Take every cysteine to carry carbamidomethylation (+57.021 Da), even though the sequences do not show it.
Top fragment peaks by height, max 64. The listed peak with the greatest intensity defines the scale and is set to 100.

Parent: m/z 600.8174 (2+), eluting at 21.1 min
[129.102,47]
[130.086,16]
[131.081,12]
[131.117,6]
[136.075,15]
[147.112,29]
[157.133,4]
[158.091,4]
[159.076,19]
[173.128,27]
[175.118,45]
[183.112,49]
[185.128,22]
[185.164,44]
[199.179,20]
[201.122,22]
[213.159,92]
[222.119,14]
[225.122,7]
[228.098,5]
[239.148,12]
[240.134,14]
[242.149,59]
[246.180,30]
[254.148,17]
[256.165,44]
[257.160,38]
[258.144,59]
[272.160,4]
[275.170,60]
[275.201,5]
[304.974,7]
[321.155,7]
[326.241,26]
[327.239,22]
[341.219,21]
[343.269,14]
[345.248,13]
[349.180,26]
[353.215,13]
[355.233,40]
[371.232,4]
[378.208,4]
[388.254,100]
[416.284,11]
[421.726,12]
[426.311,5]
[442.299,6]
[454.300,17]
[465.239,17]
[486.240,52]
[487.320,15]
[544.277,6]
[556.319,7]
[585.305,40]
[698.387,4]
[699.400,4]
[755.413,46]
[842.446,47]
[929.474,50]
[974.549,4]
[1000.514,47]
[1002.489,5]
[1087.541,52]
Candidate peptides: {"ISASSGLVHSSR": "very high, 99%"}
Chemical formula: C49H85N17O18 | Monoisotopic mass: 1199.6258 Da | Precursor mass error: -4.7 ppm | Share of listed intensity explained: 41% | Bonds covered: 10 of 11 | From protein: Kinesin-like protein KIF14 (Kif14, L0N7N1) | Protein's organism: Mus musculus
Ion assignments: 258.144: internal SGL, 1087.541: y_11, 486.240: y_4, 929.474: y_9, 183.112: b_2-H2O, 842.446: y_8, 1000.514: y_10, 755.413: y_7, 175.118: y_1, 585.305: y_5, 173.128: a_2, 349.180: y_3, 201.122: b_2, 254.148: b_3-H2O, 465.239: y_9++, 240.134: internal SGL-H2O, 421.726: y_8++, 544.277: y_11++, 698.387: y_6, 158.091: y_1-NH3, 378.208: y_7++, 272.160: b_3

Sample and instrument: Origin (species): Mus musculus. Protease used: trypsin. Instrument used: Q Exactive HF. Fragmentation used: HCD.